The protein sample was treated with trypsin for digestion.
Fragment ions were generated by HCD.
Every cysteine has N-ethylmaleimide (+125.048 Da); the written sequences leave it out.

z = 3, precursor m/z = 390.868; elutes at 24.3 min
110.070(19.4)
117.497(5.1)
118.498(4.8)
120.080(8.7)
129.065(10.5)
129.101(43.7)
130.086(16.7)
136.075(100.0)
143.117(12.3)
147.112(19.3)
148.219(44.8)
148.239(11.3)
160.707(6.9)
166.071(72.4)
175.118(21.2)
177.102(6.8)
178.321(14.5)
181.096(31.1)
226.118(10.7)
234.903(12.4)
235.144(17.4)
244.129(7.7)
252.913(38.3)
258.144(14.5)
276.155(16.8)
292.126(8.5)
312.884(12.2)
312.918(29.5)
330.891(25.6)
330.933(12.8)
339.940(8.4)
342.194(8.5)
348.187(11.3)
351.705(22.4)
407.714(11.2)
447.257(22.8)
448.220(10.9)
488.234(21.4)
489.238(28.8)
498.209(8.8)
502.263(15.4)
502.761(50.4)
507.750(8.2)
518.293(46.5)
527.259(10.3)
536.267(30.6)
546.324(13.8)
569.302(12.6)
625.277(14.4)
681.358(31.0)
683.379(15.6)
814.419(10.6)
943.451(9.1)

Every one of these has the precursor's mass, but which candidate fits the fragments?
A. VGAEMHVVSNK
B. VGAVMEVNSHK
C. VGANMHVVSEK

A, that is, VGAEMHVVSNK.

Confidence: 99%
Fragment annotation:
- Imm-H, 110.070
- a2, 129.101
- y1-NH3, 130.086
- y1, 147.112
- y2-NH3, 244.129
- y6²⁺, 342.194
- y3, 348.187
- y7²⁺, 407.714
- y4, 447.257
- y9²⁺, 507.750
- y10-H2O²⁺, 527.259
- y10²⁺, 536.267
- y5, 546.324
- b6, 625.277
- y6, 683.379
- y7, 814.419
- y8, 943.451